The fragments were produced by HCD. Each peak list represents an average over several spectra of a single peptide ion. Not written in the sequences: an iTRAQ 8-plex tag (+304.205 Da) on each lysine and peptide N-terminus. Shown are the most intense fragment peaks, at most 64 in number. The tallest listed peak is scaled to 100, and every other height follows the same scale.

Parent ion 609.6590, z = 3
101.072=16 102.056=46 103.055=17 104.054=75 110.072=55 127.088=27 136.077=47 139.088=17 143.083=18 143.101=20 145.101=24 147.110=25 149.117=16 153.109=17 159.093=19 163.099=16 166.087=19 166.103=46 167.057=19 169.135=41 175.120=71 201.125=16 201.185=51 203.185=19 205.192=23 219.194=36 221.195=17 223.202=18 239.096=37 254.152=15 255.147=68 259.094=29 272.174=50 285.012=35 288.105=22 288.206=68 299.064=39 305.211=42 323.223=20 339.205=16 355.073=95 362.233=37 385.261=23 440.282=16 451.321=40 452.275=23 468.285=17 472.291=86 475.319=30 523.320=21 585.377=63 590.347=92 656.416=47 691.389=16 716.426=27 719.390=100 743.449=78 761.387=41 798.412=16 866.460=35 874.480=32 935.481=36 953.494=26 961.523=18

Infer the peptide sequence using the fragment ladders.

In neutral form, the 3+ precursor at m/z 609.6590 has a mass of 1825.955 Da.

y series, C-terminal residue first, counted from water plus a proton (19.018):
y1 175.120: +156.102 = R
y2 272.174: +97.054 = P
y3 385.261: +113.087 = L/I
y4 472.291: +87.030 = S
y5 585.377: +113.086 = L/I
y6 656.416: +71.039 = A
y7 743.449: +87.033 = S
y8 874.480: +131.031 = M
y9 961.523: +87.043 = S
Remainder from the last y ion to MH+: 865.44 = a stretch of undetermined residues

b ladder from the N-terminus, baseline proton = 1.007:
b1 362.233: +361.226 = G with the terminal +304.21
b2 475.319: +113.086 = L/I
b3 590.347: +115.028 = D
b4 719.390: +129.043 = E
b5 866.460: +147.070 = F
b6 953.494: +87.034 = S

Peptide matched to the spectrum: GLDEFSMSAISIPR, computed mass 1825.955 Da. Note that the steps do not separate L from I.

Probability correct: 0.99
Peak labels:
y1: 175.12
y2: 272.17
y3: 385.26
y4: 472.29
y5: 585.38
y6: 656.42
y7: 743.45
y8: 874.48
y9: 961.52
b1: 362.23
b2: 475.32
b3: 590.35
b4: 719.39
b5: 866.46
b6: 953.49
y2-NH3: 255.15
b6-H2O: 935.48
a4: 691.39
int(IS): 201.13
immonium E: 102.06
immonium M: 104.05
whole tag: 305.21